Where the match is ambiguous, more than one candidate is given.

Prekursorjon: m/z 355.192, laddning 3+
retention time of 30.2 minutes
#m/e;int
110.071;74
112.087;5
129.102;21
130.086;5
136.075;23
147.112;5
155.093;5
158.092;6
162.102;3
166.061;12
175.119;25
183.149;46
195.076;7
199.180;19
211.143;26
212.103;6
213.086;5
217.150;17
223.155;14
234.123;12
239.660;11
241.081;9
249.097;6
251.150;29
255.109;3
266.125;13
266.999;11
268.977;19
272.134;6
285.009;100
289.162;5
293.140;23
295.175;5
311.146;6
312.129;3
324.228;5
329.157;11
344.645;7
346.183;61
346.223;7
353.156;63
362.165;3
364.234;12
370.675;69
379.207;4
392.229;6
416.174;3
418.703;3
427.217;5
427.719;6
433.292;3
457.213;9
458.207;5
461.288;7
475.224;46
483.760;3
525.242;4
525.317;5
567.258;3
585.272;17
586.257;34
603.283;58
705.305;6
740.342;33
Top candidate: PLIHQEGNR (99%)
Modified residues: none | Share of listed intensity explained: 62% | Backbone bonds with an ion: 8 of 8 | Residues the ladder does not order: none
Peak identities: 110.071 [immonium H], 112.087 [immonium R-NH3], 158.092 [y1-NH3+], 175.119 [y1+], 183.149 [a2+], 211.143 [b2+], 223.155 [int IH-CO], 251.150 [int IH], 266.125 [int HQ], 272.134 [y2-NH3+], 289.162 [y2+], 293.140 [y5-H2O++], 295.175 [b5++], 324.228 [b3+], 329.157 [y3-NH3+], 346.183 [y3+], 362.165 [y6-NH3++], 364.234 [int LIH], 370.675 [y6++], 379.207 [b7-H2O++], 418.703 [y7-NH3++], 427.217 [y7++], 427.719 [y7++ 13C], 433.292 [a4+], 457.213 [y4-H2O+], 461.288 [b4+], 475.224 [y4+], 483.760 [y8++], 585.272 [y5-H2O+], 586.257 [y5-NH3+], 603.283 [y5+], 740.342 [y6+]

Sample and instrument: The sample is from Homo sapiens. Frag. method: HCD.